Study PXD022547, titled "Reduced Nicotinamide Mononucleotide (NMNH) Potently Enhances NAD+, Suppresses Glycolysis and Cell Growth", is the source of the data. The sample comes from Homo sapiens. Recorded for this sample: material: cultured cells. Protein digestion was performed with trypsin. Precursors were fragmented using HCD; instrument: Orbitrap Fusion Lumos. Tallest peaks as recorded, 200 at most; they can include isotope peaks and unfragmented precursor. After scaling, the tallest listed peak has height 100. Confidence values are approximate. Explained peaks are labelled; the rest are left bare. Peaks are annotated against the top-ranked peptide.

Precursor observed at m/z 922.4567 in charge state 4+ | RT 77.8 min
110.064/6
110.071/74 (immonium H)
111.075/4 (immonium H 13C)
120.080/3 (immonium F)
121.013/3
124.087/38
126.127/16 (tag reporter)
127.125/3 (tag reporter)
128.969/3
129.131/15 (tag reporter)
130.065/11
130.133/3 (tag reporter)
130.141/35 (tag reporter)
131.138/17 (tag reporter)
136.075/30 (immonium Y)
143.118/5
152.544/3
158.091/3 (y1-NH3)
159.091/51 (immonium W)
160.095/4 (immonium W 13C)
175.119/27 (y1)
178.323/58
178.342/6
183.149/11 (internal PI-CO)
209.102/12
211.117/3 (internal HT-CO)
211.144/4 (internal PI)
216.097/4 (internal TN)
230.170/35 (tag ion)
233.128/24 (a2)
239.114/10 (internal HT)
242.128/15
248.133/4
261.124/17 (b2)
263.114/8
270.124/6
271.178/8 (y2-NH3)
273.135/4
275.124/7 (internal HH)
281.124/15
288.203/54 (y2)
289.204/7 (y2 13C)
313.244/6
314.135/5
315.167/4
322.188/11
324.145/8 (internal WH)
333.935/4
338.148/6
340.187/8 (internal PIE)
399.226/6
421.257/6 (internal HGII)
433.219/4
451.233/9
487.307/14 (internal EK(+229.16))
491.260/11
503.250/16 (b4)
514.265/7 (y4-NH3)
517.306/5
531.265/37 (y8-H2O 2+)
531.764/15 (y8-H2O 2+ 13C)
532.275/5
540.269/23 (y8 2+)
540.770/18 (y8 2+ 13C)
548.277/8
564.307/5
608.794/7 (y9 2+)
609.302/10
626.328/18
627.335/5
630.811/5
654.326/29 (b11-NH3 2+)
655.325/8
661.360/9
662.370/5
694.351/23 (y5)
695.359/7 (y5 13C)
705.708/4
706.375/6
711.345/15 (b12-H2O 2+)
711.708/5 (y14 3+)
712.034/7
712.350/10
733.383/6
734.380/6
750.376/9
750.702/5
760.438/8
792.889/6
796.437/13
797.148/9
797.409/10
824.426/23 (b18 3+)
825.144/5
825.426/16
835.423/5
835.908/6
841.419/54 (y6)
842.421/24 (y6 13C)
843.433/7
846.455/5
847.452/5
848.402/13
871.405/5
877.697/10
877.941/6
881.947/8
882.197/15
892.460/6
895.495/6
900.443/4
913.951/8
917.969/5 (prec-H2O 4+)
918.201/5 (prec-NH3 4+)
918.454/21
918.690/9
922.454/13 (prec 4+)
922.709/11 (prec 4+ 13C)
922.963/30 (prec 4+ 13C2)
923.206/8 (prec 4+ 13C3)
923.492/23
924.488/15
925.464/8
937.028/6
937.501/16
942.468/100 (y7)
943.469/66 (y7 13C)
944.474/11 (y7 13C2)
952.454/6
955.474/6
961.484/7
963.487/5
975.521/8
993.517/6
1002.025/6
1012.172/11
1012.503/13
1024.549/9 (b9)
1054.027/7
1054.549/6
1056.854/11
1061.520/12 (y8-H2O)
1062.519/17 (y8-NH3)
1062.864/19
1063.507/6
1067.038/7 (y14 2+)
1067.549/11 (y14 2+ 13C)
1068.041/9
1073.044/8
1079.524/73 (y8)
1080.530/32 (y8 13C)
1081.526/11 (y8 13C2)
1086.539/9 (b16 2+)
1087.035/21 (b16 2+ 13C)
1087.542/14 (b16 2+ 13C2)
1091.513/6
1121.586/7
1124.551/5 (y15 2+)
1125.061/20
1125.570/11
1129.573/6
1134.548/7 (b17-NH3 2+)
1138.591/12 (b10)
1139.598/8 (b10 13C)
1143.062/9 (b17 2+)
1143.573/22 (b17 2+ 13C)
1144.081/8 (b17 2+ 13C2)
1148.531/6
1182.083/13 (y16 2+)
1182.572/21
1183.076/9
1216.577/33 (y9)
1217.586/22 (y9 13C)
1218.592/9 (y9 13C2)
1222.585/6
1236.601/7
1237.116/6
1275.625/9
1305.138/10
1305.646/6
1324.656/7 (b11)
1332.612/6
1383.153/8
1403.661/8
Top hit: YPIEHGIITNWDDMEK(+229.16)IWHHTFYNELR
Reliability: high, 99%
Competing matches: none close
Mods: a TMT 6/10/11-plex tag on K16; Theoretical neutral mass: 3685.7979 Da; Error: -0.1 ppm; Bonds covered: 16 of 26; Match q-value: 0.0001; Observed mass: 3685.798 Da; Order not shown by the fragments: Y1-P2, I3-E4, H5-T9, M14-K16, Y23-E25